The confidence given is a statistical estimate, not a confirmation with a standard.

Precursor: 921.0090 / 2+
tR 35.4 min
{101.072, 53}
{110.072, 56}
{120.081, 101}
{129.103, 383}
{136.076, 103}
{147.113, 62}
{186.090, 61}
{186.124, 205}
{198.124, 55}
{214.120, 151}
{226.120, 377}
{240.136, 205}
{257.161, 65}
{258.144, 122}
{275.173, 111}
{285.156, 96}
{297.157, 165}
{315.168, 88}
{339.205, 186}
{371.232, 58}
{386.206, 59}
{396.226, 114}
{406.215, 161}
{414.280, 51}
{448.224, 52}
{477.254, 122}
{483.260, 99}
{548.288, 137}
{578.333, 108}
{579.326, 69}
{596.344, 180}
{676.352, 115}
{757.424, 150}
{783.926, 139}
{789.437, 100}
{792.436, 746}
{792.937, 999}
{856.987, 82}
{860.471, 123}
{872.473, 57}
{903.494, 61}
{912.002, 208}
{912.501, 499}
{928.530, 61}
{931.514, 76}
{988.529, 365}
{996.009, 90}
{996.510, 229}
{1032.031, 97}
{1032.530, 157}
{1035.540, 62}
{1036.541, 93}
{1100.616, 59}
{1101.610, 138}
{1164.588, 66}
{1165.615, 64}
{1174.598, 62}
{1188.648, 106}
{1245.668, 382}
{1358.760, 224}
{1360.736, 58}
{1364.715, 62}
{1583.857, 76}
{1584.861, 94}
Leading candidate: EKPQLGSLGAALQAAMQK
Match confidence: very high
Close rivals: n/a
Modified residues: none | Formula: C79H137N23O25S | Error: +8.6 ppm | Organism: Nitratidesulfovibrio vulgaris | Neutral mass: 1840.003 Da
Ions assigned: y16²⁺ M+1 792.937 | y16²⁺ 792.436 | parent-NH3²⁺ 912.501 | y1-H2O 129.103 | y13 1245.668 | internal-PQ 226.120 | y10 988.529 | y14 1358.760 | parent-H2O²⁺ 912.002 | b2-H2O 240.136 | internal-PQL 339.205 | b5 596.344 | y3 406.215 | b16²⁺ 783.926 | y11 1101.610 | y5 548.288 | y8 860.471 | b2 258.144 | y4 477.254 | y6 676.352 | internal-PQLG 396.226 | y2 275.173 | b5-H2O 578.333 | y12 1188.648 | y7 789.437 | b4 483.260 | y16 M+1 1584.861 | internal-GSLG 315.168 | y9 931.514 | y16 1583.857 | y2-H2O 257.161 | y1 147.113 | b11-NH3 1035.540 | internal-QLGS 386.206 | internal-LGSL 371.232 | internal-PQ-CO 198.124 | imm(Q) 101.072

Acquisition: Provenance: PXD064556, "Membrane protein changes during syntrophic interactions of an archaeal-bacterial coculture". Organisms in this study: Nitratidesulfovibrio vulgaris str. Hildenborough and Methanococcus maripaludis S2. Sample details: material: whole cells; medium: CCMA medium, anaerobic, 37 °C; time: stationary phase. Proteins were subjected to digestion with trypsin. Instrument used: Orbitrap Exploris 480. Fragmentation used: HCD.